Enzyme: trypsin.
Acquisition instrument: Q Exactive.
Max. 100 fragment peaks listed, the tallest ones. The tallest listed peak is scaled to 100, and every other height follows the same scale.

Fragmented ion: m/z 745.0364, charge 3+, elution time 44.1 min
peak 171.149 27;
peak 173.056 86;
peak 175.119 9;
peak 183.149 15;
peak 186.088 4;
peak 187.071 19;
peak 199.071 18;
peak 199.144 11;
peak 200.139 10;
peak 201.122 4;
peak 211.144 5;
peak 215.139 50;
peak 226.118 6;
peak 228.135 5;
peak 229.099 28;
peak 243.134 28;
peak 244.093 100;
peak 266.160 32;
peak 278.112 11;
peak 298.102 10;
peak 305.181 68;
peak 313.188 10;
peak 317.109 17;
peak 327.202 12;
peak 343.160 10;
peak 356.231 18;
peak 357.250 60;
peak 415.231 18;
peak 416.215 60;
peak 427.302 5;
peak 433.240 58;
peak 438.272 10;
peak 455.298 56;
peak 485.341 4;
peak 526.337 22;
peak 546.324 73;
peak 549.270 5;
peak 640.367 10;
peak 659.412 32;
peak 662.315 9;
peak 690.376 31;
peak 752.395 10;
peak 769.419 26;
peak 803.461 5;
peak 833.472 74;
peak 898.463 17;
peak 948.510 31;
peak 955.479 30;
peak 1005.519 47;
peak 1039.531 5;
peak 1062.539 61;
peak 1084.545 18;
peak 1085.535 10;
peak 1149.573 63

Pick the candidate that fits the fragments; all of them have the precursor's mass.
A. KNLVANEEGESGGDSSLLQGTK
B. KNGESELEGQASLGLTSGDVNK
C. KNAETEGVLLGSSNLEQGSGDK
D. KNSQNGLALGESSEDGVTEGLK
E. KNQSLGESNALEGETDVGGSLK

A, which is KNLVANEEGESGGDSSLLQGTK. Tally of matched b and y ions: 15 for A, 0 for B, 1 for C, 0 for D and 0 for E.

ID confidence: 99%
Identified fragments: 173.056 internal GD, 186.088 internal AN, 187.071 internal EG, 200.139 internal NL-CO, 201.122 internal SL, 226.118 b2-NH3, 228.135 internal NL, 244.093 internal NE, 305.181 y3, 317.109 internal SGGD, 327.202 internal NLV, 356.231 b3, 415.231 y4-H2O, 416.215 y4-NH3, 427.302 a4, 433.240 y4, 438.272 b4-NH3, 455.298 b4, 526.337 b5, 546.324 y5, 659.412 y6, 752.395 b7-NH3, 769.419 b7, 833.472 y8, 898.463 b8, 948.510 y9, 955.479 b9, 1005.519 y10, 1062.539 y11, 1149.573 y12